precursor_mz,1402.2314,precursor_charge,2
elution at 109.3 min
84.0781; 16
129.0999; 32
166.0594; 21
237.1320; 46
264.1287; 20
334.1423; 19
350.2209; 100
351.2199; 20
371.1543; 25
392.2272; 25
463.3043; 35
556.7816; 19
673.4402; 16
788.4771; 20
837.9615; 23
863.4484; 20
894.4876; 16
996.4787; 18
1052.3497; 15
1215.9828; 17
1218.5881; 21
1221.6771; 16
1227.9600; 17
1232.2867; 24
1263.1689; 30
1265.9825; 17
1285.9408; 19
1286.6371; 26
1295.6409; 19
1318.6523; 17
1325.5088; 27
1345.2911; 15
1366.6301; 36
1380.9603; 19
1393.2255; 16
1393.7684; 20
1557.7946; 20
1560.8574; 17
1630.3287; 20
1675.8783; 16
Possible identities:
1. VHILPIDDTIEGVTGNLFDAYLKPY (0.85)
2. none of these (0.15)
Mods: none | Chemical formula: C131H199N29O39 | Calculated monoisotopic mass: 2802.4480 Da | Matched intensity: 36% | Cleavages seen: 9 of 24 | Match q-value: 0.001 | Neutral mass: 2802.448 Da | Peptide ends: one end was not made by the enzyme | Order taken from the database: V1-H2, P5-I6, D8-E11, G12-G15, N16-L17, F18-K23, P24-Y25
Explained peaks:
b2+	237.1320
internal-FDA	334.1423
b3+	350.2209
b4+	463.3043
b6+	673.4402
b7+	788.4771
b17++	894.4876
b23++	1263.1689
parent-H2O++	1393.2255
y14+	1557.7946
b15+	1560.8574

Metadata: The sample analysed here came from Morus alba. Experimental condition: material: suspension culture cells; extract: total protein, phenol extraction, tryptic digest; treatment: control (unelicited); time: 72 h. The peptides result from digestion with trypsin. Precursors were fragmented using CID; instrument: 6550 iFunnel Q-TOF LC/MS.